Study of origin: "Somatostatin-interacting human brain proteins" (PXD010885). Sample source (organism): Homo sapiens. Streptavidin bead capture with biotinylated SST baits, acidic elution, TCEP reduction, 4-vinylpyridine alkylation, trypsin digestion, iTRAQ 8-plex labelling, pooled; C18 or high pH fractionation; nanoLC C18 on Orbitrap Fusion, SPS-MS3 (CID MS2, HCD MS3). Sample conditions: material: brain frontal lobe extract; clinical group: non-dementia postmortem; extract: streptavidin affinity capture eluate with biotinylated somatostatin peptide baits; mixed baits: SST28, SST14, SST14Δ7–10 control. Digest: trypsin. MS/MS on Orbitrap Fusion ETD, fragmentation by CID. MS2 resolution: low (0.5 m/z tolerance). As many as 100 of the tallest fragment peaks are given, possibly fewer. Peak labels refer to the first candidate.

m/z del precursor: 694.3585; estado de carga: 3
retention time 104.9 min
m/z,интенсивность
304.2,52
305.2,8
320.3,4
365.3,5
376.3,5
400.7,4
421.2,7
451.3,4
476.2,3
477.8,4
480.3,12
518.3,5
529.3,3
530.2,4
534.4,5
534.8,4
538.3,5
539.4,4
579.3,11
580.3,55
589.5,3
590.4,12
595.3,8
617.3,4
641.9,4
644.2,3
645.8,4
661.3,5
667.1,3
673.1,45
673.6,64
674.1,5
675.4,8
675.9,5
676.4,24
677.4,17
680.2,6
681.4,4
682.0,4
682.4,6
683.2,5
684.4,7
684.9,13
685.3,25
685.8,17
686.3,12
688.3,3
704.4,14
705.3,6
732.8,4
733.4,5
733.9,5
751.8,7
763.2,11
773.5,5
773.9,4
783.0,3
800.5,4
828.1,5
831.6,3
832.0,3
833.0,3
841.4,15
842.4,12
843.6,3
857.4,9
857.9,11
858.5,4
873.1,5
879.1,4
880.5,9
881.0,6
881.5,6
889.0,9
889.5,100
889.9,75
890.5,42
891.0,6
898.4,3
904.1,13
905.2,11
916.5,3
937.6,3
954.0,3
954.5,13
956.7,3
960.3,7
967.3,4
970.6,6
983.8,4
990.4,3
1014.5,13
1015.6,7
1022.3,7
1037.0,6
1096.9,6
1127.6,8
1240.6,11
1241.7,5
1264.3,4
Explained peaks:
ion	m/z
y2 +ER	304.2
y4 +VD	518.3
y5 +V	617.3
y6 +S	704.4
y7 +H	841.4
y7^2	421.2
y8 +I	954.5
y8^2	477.8
y9^2 +I	534.4
b1 +[+304.2054]-A	376.3
b4 +YNM[+15.9949]	800.5
b6 +VD	1014.5
b7 +I	1127.6
b8 +I	1240.6
b10^2 +HS	732.8
b12^2 +VV	832.0
b13^2 +D	889.5
b14^2 +E	954.0
b13-H2O^2	880.5
y6 13C	705.3
b6 13C	1015.6
b8 13C	1241.7
Assignment: [+304.2054]-AYNM[+15.9949]VDIIHSVVDER
Conf.: 0.99
Modifications: an iTRAQ 8-plex tag on the N-terminus and oxidation on M4
Formula: C83[13C]7H145N24[15N]O29S
Calculated monoisotopic mass: 2080.0566 Da
Backbone bonds with an ion: 11 of 14
Protein's organism: Homo sapiens
Measured neutral mass: 2080.054 Da